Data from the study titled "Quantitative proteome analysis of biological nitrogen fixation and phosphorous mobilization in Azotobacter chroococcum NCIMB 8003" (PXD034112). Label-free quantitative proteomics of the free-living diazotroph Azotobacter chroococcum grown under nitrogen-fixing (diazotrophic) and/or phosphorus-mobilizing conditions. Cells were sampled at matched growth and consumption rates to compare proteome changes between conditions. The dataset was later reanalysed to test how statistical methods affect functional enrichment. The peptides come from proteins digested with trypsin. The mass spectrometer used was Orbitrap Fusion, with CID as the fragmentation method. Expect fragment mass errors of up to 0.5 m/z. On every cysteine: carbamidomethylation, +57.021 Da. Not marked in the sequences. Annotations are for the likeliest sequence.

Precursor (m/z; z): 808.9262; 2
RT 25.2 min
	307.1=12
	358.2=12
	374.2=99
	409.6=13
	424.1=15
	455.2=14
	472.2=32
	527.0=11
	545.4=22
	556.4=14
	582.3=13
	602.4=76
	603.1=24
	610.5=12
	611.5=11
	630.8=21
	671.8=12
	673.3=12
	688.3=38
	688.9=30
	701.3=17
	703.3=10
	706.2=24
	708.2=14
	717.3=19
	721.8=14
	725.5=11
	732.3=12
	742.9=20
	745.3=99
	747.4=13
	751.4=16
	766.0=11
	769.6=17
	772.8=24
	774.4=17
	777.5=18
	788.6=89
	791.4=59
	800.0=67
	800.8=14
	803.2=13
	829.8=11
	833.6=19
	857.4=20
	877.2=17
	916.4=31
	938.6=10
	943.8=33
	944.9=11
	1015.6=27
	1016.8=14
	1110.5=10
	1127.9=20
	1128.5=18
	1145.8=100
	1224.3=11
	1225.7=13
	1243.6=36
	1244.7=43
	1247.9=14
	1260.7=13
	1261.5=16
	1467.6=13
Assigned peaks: 374.2: y3; 602.4: y5; 717.3: y6; 788.6: y7; 916.4: y8; 1145.8: y10; 1260.7: y11; 630.8: y11²⁺; 688.3: y12²⁺; 745.3: y13²⁺; 472.2: b4; 701.3: b6; 1015.6: b9; 1128.5: b10; 1243.6: b11; 455.2: b4-NH3; 556.4: b5-NH3; 1110.5: b10-H2O; 1225.7: b11-H2O; 545.4: a5; 673.3: a6; 800.0: precursor-H2O²⁺
Assignment: KLDDTQKADLDQAR (confident)
PTMs: none
Chemical formula: C66H113N21O26
Error: +13.2 ppm
Share of listed intensity explained: 54%
Backbone bonds with an ion: 10 of 13
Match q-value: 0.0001
Order not fixed by the main ion series: T5-Q6, Q12-R14